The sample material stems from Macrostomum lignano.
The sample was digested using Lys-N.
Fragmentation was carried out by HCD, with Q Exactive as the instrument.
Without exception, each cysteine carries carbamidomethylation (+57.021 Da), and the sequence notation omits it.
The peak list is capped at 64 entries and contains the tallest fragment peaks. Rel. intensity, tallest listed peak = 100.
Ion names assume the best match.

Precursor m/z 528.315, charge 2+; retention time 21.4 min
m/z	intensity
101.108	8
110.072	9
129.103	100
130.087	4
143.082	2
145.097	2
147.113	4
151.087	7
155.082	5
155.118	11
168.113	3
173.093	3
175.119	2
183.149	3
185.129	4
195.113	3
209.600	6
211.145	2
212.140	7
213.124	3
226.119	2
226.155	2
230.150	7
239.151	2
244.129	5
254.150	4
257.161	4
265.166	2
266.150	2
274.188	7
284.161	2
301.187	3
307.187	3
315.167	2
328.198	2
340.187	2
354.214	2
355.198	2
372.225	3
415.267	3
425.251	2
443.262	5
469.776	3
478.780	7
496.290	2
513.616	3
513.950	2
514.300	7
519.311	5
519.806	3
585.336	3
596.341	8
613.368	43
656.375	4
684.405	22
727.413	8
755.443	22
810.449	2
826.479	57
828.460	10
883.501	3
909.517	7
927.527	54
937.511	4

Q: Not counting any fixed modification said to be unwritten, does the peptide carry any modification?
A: None.

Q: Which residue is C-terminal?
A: Valine [V].

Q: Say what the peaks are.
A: y(2) = 274.188, y(5) = 613.368, y(5) 2+ = 307.187, y(6) = 684.405, y(7) = 755.443, y(8) = 826.479, y(9) = 927.527, b(2) = 230.150, b(3) = 301.187, b(4) = 372.225, b(5) = 443.262, b(9) 2+ = 469.776, y(2)-NH3 = 257.161, y(5)-NH3 = 596.341, y(9)-H2O = 909.517, b(2)-H2O = 212.140, b(2)-NH3 = 213.124, b(3)-NH3 = 284.161, b(4)-H2O = 354.214, b(4)-NH3 = 355.198, b(5)-H2O = 425.251, a(1) = 101.108, a(5) = 415.267, parent-H2O 2+ = 519.311, parent-NH3 2+ = 519.806, AA internal = 143.082, TA-CO internal = 145.097, TA-H2O internal = 155.082, TA internal = 173.093, PI-CO internal = 183.149, PI internal = 211.145, TAA-H2O internal = 226.119, TAA internal = 244.129, TAAA internal = 315.167, PIE internal = 340.187, PIER internal = 496.290

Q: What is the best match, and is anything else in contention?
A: KTAAAPIERV [0.99]

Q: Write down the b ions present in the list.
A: b2, b3, b4, b5 and b9.

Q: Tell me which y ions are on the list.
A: y2, y5, y6, y7, y8 and y9.